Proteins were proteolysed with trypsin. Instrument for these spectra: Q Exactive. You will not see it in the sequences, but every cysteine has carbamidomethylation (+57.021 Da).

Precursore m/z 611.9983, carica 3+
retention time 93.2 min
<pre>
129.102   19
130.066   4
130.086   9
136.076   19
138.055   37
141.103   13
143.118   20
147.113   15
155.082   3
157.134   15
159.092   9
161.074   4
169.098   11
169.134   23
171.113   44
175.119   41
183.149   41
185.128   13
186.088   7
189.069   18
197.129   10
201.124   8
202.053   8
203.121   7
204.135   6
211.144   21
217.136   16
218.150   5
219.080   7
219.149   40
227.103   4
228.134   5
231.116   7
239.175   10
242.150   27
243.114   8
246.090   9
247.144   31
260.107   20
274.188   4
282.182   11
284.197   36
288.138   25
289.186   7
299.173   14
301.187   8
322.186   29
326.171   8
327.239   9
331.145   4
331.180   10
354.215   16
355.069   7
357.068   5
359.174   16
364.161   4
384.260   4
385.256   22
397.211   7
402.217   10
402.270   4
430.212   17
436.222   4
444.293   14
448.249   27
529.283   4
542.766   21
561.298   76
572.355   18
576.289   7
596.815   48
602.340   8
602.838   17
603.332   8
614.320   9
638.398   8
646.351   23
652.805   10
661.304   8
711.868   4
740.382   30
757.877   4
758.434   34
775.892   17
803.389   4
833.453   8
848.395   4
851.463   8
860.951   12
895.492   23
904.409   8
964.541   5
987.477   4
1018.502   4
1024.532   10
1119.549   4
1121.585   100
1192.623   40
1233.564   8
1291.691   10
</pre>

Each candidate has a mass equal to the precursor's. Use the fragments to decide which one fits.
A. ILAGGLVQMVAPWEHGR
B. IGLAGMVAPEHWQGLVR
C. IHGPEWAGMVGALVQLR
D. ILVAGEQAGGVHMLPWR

Best fit: B

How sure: 99%
Peaks accounted for: y(1) (175.119); y(2) (274.188); y(4) (444.293); y(5) (572.355); y(6) (758.434); y(7) (895.492); y(7)(2+) (448.249); y(8) (1024.532); y(9) (1121.585); y(9)(2+) (561.298); y(10) (1192.623); y(10)(2+) (596.815); y(11) (1291.691); y(11)(2+) (646.351); y(12)(2+) (711.868); y(13)(2+) (740.382); y(14)(2+) (775.892); y(16)(2+) (860.951); b(2) (171.113); b(3) (284.197); a(2) (143.118); int(AP-CO) (141.103); int(LA-CO) (157.134); int(GM-CO) (161.074); int(AP) (169.098); int(LA) (185.128); int(QG) (186.088); int(GM) (189.069); int(MV-CO) (203.121); int(PE) (227.103); int(MV) (231.116); int(GLA) (242.150); int(AGM) (260.107); int(GMV) (288.138); int(QGL) (299.173); int(AGMV) (359.174); int(PEH) (364.161); int(VAPE) (397.211); immonium W (159.092)